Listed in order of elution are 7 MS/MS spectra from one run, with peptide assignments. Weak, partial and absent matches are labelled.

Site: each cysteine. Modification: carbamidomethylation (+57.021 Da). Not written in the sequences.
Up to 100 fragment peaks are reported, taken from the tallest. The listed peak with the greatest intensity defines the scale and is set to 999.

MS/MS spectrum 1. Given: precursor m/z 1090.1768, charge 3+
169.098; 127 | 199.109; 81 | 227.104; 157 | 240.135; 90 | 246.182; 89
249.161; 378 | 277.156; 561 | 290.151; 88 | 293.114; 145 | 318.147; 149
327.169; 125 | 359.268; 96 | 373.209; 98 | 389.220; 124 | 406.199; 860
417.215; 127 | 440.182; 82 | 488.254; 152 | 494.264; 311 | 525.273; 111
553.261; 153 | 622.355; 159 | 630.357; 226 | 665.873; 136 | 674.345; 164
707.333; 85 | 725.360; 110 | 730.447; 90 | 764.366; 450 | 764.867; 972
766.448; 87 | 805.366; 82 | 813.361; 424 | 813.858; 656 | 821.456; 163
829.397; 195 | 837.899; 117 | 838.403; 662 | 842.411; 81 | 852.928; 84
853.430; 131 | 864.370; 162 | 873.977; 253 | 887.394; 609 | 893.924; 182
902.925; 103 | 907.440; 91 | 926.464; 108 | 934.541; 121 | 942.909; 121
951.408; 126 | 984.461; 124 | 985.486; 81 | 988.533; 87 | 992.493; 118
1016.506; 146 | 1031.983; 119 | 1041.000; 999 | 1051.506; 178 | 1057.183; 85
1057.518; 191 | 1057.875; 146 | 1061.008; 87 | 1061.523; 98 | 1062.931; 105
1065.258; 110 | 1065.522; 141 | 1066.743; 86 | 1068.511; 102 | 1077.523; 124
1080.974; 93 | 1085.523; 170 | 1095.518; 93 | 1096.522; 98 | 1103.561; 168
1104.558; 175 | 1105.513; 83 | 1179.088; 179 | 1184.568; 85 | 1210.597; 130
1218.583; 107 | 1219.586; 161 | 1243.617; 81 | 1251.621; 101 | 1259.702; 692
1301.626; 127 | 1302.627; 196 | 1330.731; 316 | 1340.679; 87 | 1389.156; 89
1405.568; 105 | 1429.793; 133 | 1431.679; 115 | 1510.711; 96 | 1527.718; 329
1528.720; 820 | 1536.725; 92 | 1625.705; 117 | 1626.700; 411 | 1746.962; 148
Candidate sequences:
1) MEGKGDVM(+15.99)ST(+79.97)ACGTPGYVAPEVLAQKPYSK via the M+1 peak 55%
2) M(+15.99)EGKGDVMSTACGT(+79.97)PGYVAPEVLAQKPYSK via the M+1 peak 20%
3) M(+15.99)EGKGDVMST(+79.97)ACGTPGYVAPEVLAQKPYSK via the M+1 peak 10%
Localization is not certain.
Peak labels (first sequence): 199.109 [y3^2], 494.264 [y4], 622.355 [y5], 630.357 [y11^2], 665.873 [y12^2], 821.456 [y7], 864.370 [b8], 873.977 [y16^2], 887.394 [b9-CH4SO], 934.541 [y8], 951.408 [b9], 1057.183 [prec-H3PO4^3], 1057.518 [prec-H3PO4^3 isotope], 1259.702 [y11], 1330.731 [y12], 1429.793 [y13], 1746.962 [y16]

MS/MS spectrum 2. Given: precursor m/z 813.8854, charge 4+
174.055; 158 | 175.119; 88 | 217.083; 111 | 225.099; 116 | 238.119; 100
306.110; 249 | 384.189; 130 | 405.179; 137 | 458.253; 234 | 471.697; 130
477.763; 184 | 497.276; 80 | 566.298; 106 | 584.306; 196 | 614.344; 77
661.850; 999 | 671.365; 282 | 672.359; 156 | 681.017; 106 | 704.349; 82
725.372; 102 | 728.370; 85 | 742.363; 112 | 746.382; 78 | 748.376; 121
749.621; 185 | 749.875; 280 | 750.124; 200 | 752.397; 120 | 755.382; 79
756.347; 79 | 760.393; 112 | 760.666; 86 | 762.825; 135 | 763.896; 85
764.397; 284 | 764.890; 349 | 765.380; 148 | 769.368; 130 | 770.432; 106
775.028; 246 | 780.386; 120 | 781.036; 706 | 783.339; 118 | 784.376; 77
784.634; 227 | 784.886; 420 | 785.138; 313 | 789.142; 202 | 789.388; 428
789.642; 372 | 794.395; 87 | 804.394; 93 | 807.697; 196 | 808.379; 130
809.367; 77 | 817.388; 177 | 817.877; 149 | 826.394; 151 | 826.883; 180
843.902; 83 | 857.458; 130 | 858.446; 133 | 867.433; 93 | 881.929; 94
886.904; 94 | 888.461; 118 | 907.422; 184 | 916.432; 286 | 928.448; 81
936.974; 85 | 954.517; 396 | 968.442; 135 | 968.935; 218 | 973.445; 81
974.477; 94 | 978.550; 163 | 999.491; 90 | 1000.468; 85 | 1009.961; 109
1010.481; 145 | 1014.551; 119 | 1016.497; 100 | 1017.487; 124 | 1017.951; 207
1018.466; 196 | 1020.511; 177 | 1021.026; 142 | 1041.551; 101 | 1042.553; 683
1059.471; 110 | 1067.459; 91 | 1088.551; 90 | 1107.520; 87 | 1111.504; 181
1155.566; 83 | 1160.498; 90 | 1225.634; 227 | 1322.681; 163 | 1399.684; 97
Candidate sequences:
1) GTPVHT(+79.97)PKES(+79.97)PAGTPNPTPPSSPSVGGVPWR via the M+1 peak 25%
2) GT(+79.97)PVHTPKES(+79.97)PAGTPNPTPPSSPSVGGVPWR via the M+1 peak 20%
3) GTPVHTPKES(+79.97)PAGT(+79.97)PNPTPPSSPSVGGVPWR via the M+1 peak 10%
4) GTPVHT(+79.97)PKESPAGT(+79.97)PNPTPPSSPSVGGVPWR via the M+1 peak 10%
Localization is not certain.
Peak labels (first sequence): 175.119 [y1], 238.119 [b3-H2O], 458.253 [y3], 477.763 [y9^2], 497.276 [int PSVGGV], 614.344 [y5], 661.850 [y13^2], 671.365 [y6], 770.432 [y7], 789.142 [prec-H3PO4^4], 789.388 [prec-H3PO4^4 isotope], 789.642 [prec-H3PO4^4 2nd isotope], 809.367 [prec-NH3^4], 857.458 [y8], 916.432 [b18-H3PO4^2], 936.974 [y19-NH3^2], 954.517 [y9], 1041.551 [y10], 1042.553 [y10 isotope], 1225.634 [y12], 1322.681 [y13]

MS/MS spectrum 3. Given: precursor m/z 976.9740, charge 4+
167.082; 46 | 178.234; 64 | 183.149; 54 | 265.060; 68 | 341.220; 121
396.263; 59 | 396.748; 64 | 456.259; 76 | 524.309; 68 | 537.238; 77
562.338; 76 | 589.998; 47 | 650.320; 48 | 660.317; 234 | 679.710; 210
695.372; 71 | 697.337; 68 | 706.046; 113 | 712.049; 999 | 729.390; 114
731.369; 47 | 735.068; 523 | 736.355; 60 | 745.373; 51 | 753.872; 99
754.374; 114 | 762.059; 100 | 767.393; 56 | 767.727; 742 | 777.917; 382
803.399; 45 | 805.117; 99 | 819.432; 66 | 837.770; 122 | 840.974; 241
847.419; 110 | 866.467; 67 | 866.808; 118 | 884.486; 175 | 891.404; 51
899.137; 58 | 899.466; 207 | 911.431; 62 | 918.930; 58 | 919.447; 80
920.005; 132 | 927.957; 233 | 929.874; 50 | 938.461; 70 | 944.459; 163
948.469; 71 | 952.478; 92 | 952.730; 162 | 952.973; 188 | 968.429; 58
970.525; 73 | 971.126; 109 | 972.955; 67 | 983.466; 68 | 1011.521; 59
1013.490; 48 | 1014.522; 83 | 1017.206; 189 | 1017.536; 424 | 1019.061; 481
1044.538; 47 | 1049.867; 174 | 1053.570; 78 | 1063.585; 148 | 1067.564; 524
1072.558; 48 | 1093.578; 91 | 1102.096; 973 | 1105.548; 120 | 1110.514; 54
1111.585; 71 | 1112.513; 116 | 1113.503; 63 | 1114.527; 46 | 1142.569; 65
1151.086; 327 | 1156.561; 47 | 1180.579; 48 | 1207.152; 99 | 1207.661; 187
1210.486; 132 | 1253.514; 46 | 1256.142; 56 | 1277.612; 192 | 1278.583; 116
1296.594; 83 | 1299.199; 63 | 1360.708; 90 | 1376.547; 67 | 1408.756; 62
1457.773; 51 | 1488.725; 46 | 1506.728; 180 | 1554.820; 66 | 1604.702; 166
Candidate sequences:
1) IAKT(+79.97)PS(+79.97)PPEEPSPLPS(+79.97)PTASPNHTLAPASPAPVRPR 85%
Peak labels: 265.060 [int PS(+79.97)], 396.263 [b4-H3PO4], 396.748 [y7^2], 524.309 [y10^2], 589.998 [y17^3], 660.317 [b6-H3PO4], 679.710 [y20^3], 697.337 [b13-H3PO4^2], 753.872 [b14-H3PO4^2], 754.374 [b14-H3PO4^2 isotope], 767.727 [y22^3], 837.770 [y24^3], 840.974 [y16^2], 884.486 [y17^2], 899.137 [y26^3], 920.005 [y18^2], 952.478 [prec-H3PO4^4], 952.730 [prec-H3PO4^4 isotope], 952.973 [prec-H3PO4^4 2nd isotope], 970.525 [y19^2], 983.466 [b9-H3PO4], 1019.061 [y20^2], 1049.867 [y30^3], 1053.570 [y21-H3PO4^2], 1102.096 [y22-H3PO4^2], 1105.548 [y31^3], 1112.513 [b10-H3PO4], 1142.569 [y22-NH3^2], 1151.086 [y22^2], 1207.152 [y24-H3PO4^2], 1207.661 [y24-H3PO4^2 isotope], 1210.486 [b10], 1256.142 [y24^2], 1296.594 [b12-H3PO4], 1299.199 [y26-H3PO4^2], 1376.547 [b12-H2O], 1506.728 [b14-H3PO4], 1604.702 [b14]

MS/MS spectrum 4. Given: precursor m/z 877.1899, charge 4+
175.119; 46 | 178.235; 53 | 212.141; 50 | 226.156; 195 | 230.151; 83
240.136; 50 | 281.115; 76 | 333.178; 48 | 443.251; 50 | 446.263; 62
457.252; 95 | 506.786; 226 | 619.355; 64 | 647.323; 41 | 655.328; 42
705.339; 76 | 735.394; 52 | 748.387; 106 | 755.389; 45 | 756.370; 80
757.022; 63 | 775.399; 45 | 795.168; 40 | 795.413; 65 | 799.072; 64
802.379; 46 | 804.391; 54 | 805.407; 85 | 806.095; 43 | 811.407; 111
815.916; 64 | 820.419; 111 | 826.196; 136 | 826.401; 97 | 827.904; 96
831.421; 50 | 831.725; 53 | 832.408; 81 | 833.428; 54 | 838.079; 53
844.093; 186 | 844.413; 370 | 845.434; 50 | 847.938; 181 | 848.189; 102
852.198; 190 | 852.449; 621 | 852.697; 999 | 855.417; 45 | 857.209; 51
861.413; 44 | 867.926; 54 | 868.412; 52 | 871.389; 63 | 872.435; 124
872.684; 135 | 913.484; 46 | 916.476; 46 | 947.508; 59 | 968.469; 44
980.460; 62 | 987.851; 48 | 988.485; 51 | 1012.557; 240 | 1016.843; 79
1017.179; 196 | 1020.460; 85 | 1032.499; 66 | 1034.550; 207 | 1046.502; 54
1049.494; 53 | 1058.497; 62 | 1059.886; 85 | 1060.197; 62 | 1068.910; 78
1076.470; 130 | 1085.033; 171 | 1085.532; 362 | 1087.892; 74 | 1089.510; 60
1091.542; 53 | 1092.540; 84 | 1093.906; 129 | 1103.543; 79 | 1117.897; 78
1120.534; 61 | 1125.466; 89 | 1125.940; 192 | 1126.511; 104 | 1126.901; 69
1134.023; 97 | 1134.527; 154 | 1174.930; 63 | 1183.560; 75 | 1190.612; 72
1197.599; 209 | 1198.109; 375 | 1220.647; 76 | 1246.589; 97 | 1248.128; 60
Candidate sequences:
1) KTKPSSHFVPKPIEVCMYREPS(+79.97)LHEIGEK via the M+2 peak 75%
2) KTKPSSHFVPKPIEVCMY(+79.97)REPSLHEIGEK via the M+2 peak 5%
Localization is not certain.
Peak labels (first sequence): 212.141 [b2-H2O], 230.151 [b2], 333.178 [y3], 446.263 [y4], 457.252 [b8^2], 506.786 [b9^2], 619.355 [b11^2], 852.198 [prec-H3PO4^4], 852.449 [prec-H3PO4^4 isotope], 852.697 [prec-H3PO4^4 2nd isotope], 872.435 [prec-NH3^4], 872.684 [prec-NH3^4 isotope], 913.484 [b8], 1012.557 [b9], 1049.494 [y26^3], 1076.470 [y17-H2O^2], 1085.033 [y18-H3PO4^2], 1085.532 [y18-H3PO4^2 isotope], 1089.510 [y9], 1134.023 [y18^2], 1134.527 [y18^2 isotope], 1197.599 [y20-H3PO4^2], 1198.109 [y20-H3PO4^2 isotope], 1246.589 [y20^2], 1248.128 [b21-NH3^2]

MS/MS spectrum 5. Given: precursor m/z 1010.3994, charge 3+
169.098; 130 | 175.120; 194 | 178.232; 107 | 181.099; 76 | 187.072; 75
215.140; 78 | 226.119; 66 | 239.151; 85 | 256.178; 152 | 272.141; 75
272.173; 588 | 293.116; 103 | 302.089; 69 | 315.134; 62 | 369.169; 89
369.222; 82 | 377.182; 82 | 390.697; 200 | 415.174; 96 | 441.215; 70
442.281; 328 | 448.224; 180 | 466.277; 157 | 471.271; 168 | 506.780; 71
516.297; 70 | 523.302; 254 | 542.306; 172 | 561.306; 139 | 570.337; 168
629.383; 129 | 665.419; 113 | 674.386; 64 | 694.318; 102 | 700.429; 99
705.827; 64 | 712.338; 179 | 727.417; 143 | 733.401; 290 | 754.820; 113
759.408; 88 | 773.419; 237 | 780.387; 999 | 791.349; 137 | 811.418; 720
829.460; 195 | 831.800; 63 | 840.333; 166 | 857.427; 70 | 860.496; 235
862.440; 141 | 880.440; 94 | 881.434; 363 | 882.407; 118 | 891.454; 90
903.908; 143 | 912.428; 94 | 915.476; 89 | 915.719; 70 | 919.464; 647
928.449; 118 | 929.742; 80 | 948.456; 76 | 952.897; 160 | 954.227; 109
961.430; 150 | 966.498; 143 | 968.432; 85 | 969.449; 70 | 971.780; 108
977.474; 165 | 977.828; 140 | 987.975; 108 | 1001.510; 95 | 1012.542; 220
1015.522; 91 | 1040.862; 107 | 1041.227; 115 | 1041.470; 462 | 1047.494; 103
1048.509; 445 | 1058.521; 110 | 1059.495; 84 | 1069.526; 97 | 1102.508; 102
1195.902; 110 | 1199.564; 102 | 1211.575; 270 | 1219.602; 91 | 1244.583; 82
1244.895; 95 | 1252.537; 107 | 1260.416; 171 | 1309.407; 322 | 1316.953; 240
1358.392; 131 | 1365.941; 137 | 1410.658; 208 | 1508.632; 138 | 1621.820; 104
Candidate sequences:
1) VRPYIAEGES(+79.97)DT(+79.97)DS(+79.97)DLCTPCGPPPR 95%
Peak labels: 175.120 [y1], 239.151 [b2-NH3], 256.178 [b2], 272.173 [y2], 369.222 [y3], 390.697 [y7^2], 441.215 [y8^2], 466.277 [y4], 516.297 [b4], 523.302 [y5], 629.383 [b5], 780.387 [y7], 829.460 [b7], 881.434 [y8], 1015.522 [b9], 1041.470 [y9], 1199.564 [b11-H3PO4], 1252.537 [y11-NH3]

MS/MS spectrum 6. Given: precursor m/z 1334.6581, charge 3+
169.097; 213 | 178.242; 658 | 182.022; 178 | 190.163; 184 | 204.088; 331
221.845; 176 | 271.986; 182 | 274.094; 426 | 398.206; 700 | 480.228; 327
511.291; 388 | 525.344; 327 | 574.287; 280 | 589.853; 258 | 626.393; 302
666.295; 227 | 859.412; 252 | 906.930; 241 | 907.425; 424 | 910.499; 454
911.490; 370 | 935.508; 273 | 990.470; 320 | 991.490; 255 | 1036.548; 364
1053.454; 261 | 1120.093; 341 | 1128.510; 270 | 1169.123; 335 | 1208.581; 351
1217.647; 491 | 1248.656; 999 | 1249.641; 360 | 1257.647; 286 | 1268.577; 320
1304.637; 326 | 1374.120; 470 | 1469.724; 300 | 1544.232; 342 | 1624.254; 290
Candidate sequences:
1) IPQEPRPS(+79.97)PEGDPSPPPPPTPMSALVPDTPPDTPPALK via the M+2 peak 50%
2) IPQEPRPSPEGDPS(+79.97)PPPPPTPMSALVPDTPPDTPPALK via the M+2 peak 10%
Localization is not certain.
Peak labels (first sequence): 525.344 [y5], 626.393 [y6], 1120.093 [y22^2], 1248.656 [y12], 1268.577 [b11], 1469.724 [b14-H3PO4]

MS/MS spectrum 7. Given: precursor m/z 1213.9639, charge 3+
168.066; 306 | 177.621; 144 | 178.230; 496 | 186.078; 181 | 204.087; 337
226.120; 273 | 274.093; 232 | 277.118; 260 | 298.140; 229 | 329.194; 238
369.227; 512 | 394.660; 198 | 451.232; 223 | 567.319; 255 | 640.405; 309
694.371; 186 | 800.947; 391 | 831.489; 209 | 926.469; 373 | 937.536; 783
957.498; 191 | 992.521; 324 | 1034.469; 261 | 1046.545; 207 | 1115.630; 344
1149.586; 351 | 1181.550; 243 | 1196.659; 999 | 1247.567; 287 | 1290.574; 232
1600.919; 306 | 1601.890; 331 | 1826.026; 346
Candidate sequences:
1) LLLQDS(+79.97)EEPAAPPTAISPQPGAFLGLDQFLLGPR via the M+1 peak 60%
Peak labels: 226.120 [int PGA], 298.140 [int EPA], 329.194 [y3], 451.232 [int PQPGA], 567.319 [int PPTAIS], 800.947 [y15^2], 1115.630 [y10], 1149.586 [b11-H3PO4], 1196.659 [y23^2], 1247.567 [b11], 1600.919 [y15], 1826.026 [y17]

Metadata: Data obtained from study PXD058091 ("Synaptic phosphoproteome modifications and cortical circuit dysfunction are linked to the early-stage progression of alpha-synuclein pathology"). The sample was prepared from Mus musculus. Cleavage enzyme: trypsin. Run on Orbitrap Fusion Lumos, fragmented with HCD.